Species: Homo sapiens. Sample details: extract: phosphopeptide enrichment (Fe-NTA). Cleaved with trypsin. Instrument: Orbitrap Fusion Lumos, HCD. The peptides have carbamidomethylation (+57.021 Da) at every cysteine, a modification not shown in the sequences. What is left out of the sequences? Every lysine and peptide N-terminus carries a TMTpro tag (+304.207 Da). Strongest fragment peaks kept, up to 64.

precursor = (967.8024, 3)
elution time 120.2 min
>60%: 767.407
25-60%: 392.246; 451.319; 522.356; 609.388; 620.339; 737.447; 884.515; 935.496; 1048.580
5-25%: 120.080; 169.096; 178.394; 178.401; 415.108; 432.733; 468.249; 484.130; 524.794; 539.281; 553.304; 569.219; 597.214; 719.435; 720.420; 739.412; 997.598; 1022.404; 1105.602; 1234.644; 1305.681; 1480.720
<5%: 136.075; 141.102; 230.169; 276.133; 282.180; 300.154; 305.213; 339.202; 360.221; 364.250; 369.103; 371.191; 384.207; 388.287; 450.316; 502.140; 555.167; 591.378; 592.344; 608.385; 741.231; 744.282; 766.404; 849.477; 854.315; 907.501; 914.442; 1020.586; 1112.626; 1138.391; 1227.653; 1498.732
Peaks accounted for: y1 +K (451.319), y2 +A (522.356), y3 +S (609.388), y4 +Q (737.447), y5 +F (884.515), y6 +L (997.598), y7 +D (1112.626), y8 +D (1227.653), b1 +S (392.246), b3 +PM (620.339), b4 +F (767.407), b6 +PA (935.496), b7 +L (1048.580), b8 +G (1105.602), b9 +E (1234.644), b10 +A (1305.681), y3-H2O (591.378), y4-H2O (719.435), y4-NH3 (720.420), y4-H2O^2 (360.221), y11-H3PO4 (1498.732), a1 (364.250), a3 (592.344), a4 (739.412), a6 (907.501), a7 (1020.586), internal PA-CO (141.102), internal PA (169.096), internal FQ (276.133), internal PAL (282.180), internal LGE (300.154), internal PALG (339.202), internal ALGE (371.191), internal PALGEA (539.281), imm. F (120.080), cleaved tag (305.213)
Rank 1: SPMFPALGEASS(+79.97)DDDLFQSAK - 60%; alternatively SPMFPALGEAS(+79.97)SDDDLFQSAK - 35%
Neutral mass: 2900.385 Da